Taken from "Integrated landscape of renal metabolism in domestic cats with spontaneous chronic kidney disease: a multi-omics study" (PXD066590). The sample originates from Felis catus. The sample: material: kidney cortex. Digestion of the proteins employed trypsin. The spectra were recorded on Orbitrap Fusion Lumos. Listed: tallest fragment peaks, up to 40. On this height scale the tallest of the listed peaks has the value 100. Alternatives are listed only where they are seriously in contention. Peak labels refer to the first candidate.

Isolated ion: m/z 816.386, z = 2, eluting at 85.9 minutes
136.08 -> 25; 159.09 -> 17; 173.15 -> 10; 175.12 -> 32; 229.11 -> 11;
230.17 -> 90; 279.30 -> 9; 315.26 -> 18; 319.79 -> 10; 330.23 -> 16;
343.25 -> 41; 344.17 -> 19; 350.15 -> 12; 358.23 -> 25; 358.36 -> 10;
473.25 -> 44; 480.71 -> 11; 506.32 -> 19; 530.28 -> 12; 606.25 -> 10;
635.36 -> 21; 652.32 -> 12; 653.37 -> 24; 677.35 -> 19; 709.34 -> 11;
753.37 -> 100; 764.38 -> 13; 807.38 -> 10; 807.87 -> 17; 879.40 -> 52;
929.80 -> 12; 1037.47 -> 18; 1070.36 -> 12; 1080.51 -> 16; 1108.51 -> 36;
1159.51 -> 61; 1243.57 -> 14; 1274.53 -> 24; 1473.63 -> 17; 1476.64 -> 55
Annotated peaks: 136.08 = immonium Y, 159.09 = immonium W, 175.12 = y1, 230.17 = tag ion, 330.23 = a1, 344.17 = y2-NH3, 350.15 = int(YW), 358.23 = b1, 473.25 = b2, 530.28 = b3, 652.32 = y5, 677.35 = b4, 753.37 = y6, 764.38 = b5, 807.38 = p-H2O^2+, 807.87 = p-NH3^2+, 879.40 = b6, 1037.47 = b8, 1080.51 = a9, 1108.51 = b9, 1159.51 = y10, 1274.53 = y11
Candidate peptides:
1) (tmt)-QDGFSDTGAYWR: near certain
Intensity explained: 68%